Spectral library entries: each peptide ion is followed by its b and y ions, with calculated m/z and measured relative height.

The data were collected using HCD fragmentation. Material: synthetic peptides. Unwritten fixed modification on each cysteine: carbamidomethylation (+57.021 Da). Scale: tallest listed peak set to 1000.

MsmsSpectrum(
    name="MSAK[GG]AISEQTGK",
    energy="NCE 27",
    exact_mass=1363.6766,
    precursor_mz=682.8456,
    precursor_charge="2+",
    msms={147.113: (30, "y1"), 204.134: (120, "y2"), 219.080: (80, "b2"), 290.117: (40, "b3"), 305.182: (150, "y3"), 433.241: (100, "y4"), 532.255: (330, "b4"), 538.291: (340, "y9^2+"), 562.283: (110, "y5"), 573.809: (580, "y10^2+"), 603.292: (260, "b5"), 617.325: (320, "y11^2+"), 649.315: (720, "y6"), 716.376: (280, "b6"), 762.399: (560, "y7"), 803.408: (50, "b7"), 833.436: (1000, "y8"), 932.451: (50, "b8"), 1060.509: (50, "b9"), 1075.574: (180, "y9"), 1146.611: (120, "y10"), 1161.557: (50, "b10"), 1218.578: (10, "b11"), 1233.643: (70, "y11")}
)

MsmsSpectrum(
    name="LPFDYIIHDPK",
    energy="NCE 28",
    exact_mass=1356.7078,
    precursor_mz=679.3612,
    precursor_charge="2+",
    msms={147.113: (28, "y1"), 211.144: (83, "b2"), 244.166: (1000, "y2"), 358.213: (28, "b3"), 359.193: (56, "y3"), 473.239: (56, "b4"), 496.251: (56, "y4"), 557.782: (111, "b9^2+"), 574.293: (56, "y9^2+"), 609.336: (83, "y5"), 622.819: (583, "y10^2+"), 636.303: (83, "b5"), 722.420: (56, "y6"), 749.387: (83, "b6"), 862.471: (28, "b7"), 885.483: (56, "y7"), 999.530: (28, "b8"), 1000.510: (111, "y8"), 1114.557: (389, "b9"), 1147.578: (111, "y9")}
)

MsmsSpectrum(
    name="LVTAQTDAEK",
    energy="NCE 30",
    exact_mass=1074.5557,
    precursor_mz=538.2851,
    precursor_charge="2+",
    msms={147.113: (40, "y1"), 213.160: (320, "b2"), 276.155: (20, "y2"), 314.207: (60, "b3"), 346.167: (20, "y6^2+"), 347.193: (40, "y3"), 381.685: (10, "y7^2+"), 432.209: (70, "y8^2+"), 462.219: (30, "y4"), 481.743: (10, "y9^2+"), 563.267: (100, "y5"), 691.326: (160, "y6"), 762.363: (180, "y7"), 863.411: (1000, "y8"), 962.479: (60, "y9")}
)

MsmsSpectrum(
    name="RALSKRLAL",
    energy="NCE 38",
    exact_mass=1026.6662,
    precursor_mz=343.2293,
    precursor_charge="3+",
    msms={132.102: (410, "y1"), 203.139: (80, "y2"), 228.146: (1000, "b2"), 341.230: (370, "b3"), 356.732: (790, "b6^2+"), 413.275: (140, "b7^2+"), 428.262: (200, "b4"), 448.793: (40, "b8^2+"), 472.324: (240, "y4"), 556.357: (370, "b5"), 600.419: (140, "y5"), 687.451: (210, "y6")}
)

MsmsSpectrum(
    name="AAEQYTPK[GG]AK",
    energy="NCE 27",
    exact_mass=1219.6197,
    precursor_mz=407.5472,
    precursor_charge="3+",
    msms={143.081: (130, "b2"), 147.113: (50, "y1"), 218.150: (60, "y2"), 272.124: (40, "b3"), 279.174: (180, "y4^2+"), 329.698: (10, "y5^2+"), 400.183: (100, "b4"), 411.229: (70, "y6^2+"), 460.288: (90, "y3"), 557.341: (1000, "y4"), 563.246: (110, "b5"), 658.388: (70, "y5"), 821.452: (50, "y6")}
)

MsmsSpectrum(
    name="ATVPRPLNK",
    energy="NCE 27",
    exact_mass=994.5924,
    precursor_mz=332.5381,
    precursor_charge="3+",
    msms={147.113: (130, "y1"), 173.092: (130, "b2"), 261.156: (70, "y2"), 362.727: (1000, "y6^2+"), 374.240: (10, "y3"), 412.261: (360, "y7^2+"), 462.785: (80, "y8^2+"), 471.293: (80, "y4"), 627.394: (30, "y5"), 724.446: (720, "y6")}
)

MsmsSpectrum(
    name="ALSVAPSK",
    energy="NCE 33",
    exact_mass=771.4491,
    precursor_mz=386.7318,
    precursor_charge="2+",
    msms={147.113: (170, "y1"), 185.128: (160, "b2"), 234.145: (170, "y2"), 272.160: (20, "b3"), 331.198: (1000, "y3"), 402.235: (400, "y4"), 501.303: (70, "y5"), 588.335: (440, "y6"), 701.419: (20, "y7")}
)

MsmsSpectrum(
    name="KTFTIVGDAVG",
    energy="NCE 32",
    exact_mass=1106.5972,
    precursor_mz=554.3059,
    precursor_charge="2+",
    msms={175.108: (230, "y2"), 230.150: (20, "b2"), 246.145: (20, "y3"), 345.713: (80, "b6^2+"), 374.224: (20, "b7^2+"), 377.218: (30, "b3"), 431.737: (50, "b8^2+"), 467.256: (20, "b9^2+"), 478.266: (40, "b4"), 591.350: (280, "b5"), 690.419: (190, "b6"), 747.440: (50, "b7"), 862.467: (660, "b8"), 933.504: (1000, "b9")}
)